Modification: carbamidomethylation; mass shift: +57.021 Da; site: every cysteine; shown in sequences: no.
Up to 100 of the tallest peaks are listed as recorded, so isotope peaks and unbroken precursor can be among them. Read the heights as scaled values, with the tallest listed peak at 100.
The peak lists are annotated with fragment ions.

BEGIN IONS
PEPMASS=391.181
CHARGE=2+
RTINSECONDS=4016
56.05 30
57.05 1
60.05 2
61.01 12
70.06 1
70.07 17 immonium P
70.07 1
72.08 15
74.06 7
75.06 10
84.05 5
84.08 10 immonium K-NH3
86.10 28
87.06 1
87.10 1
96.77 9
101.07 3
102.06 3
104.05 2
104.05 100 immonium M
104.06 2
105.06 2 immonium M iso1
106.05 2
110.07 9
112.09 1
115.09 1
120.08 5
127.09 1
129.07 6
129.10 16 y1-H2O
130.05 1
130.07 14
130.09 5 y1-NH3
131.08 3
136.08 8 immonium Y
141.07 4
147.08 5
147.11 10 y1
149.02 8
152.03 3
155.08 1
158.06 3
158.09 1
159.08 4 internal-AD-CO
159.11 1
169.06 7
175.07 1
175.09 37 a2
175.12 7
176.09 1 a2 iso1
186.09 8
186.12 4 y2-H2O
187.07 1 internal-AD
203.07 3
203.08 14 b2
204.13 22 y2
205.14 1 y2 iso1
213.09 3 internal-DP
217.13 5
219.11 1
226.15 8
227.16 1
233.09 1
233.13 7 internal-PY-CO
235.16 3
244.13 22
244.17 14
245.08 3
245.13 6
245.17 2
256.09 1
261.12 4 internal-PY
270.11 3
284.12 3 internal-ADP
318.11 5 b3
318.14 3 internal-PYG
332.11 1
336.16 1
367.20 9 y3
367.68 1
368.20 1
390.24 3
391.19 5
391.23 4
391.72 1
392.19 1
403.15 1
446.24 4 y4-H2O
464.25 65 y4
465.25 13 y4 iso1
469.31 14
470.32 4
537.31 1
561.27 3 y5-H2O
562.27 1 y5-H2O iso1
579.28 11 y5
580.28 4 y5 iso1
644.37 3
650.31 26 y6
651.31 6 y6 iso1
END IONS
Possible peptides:
  MADPYGK (99%)
PTMs: none | Chemical formula: C34H52N8O11S | Specificity: one end was not made by the enzyme | Residues the ladder does not order: none

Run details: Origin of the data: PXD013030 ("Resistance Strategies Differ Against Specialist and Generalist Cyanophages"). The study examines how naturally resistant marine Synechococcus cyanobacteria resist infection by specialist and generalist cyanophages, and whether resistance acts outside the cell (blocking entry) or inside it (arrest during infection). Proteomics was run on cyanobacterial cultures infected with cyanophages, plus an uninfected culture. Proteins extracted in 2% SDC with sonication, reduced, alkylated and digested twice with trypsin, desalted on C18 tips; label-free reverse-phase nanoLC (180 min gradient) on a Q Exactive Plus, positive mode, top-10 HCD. Recorded for this sample: organism: Synechococcus; treatment: cyanophage infection. The proteins were cleaved with trypsin. Ion dissociation was performed by HCD.